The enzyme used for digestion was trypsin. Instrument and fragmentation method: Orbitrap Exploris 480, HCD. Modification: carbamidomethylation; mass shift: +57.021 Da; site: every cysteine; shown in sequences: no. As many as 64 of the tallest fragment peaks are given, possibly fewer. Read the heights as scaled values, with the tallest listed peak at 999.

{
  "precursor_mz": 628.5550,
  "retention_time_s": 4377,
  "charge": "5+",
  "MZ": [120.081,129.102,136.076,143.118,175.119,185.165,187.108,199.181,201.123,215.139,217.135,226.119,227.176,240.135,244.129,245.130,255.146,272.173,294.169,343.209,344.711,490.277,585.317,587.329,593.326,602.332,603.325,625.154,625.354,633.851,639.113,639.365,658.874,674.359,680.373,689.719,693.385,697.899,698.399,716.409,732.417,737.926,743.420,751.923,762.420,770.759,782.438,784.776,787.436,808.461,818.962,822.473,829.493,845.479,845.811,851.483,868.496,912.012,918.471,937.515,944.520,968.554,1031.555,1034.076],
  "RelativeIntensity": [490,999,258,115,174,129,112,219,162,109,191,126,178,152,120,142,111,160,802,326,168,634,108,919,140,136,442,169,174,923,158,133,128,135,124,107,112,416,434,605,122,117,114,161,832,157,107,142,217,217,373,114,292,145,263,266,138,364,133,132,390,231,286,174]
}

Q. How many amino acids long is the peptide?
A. The peptide is 27 residues long.

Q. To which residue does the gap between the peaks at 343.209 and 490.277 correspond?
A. The peaks are 147.068 apart, matching phenylalanine (F) with residue mass 147.068.

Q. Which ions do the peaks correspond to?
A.
ion	m/z
y1 +R	175.119
y2 +P	272.173
y3 +A	343.209
y4 +F	490.277
y5 +P	587.329
y5++	294.169
y6 +S	674.359
y11++	633.851
y12++ +K	697.899
y13++ +E	762.420
y14++ +I	818.962
y15++ +V	868.496
y16++ +S	912.012
y17++ +L	968.554
y18++ +M	1034.076
y18+++	689.719
y19+++ +K	732.417
y20+++ +D	770.759
b5	603.325
b6 +I	716.409
b7 +L	829.493
b8 +D	944.520
b10++ +KM	602.332
b11++ +L	658.874
b13++ +SV	751.923
b14++ +I	808.461
b20+++	784.776
b21+++ +L	822.473
b22+++ +S	851.483
y2-NH3	255.146
b6-H2O	698.399
b10-H2O++	593.326
b12-H2O++	693.385
precursor-NH3^5	625.154
int. SV	187.108
int. IL-CO	199.181
int. LS	201.123
int. ML-CO	217.135
int. IL	227.176
int. DK	244.129
int. ML	245.130
int. PRPELS	680.373
Imm-F	120.081
precursor-NH3^5 iso1	625.354

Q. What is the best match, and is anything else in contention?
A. EGRLFILDKMLSVIEKPRPELSPFAPR (prob. 99%)

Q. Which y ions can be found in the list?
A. y1, y2, y3, y4, y5, y6, y11, y12, y13, y14, y15, y16, y17, y18, y19 and y20.